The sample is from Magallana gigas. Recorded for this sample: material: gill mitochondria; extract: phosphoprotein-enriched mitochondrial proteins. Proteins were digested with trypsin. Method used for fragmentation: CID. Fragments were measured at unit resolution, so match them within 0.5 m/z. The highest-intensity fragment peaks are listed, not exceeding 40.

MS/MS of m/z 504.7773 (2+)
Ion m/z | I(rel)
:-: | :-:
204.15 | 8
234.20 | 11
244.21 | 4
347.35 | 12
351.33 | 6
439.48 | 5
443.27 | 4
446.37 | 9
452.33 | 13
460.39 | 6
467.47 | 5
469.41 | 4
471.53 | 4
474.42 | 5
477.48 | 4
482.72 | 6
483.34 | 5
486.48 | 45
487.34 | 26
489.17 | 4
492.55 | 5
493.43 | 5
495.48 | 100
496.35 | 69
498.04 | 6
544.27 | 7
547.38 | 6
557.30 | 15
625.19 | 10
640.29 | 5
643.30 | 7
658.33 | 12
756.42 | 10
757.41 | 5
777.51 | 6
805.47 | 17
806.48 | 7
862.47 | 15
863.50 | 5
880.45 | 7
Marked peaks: 204.15 is y2 +GK | 351.33 is y3 +F | 452.33 is y4 +T | 557.30 is b5 | 658.33 is b6 +T | 805.47 is b7 +F | 862.47 is b8 +G | 640.29 is b6-H2O | 777.51 is a7 | 495.48 is precursor-H2O(2+) | 806.48 is b7 isotope | 863.50 is b8 isotope
ID: RTGIETFGK, confident, 99%
Modifications: none | Formula: C44H73N13O14 | Matched intensity: 41% | Backbone bonds with an ion: 4 of 8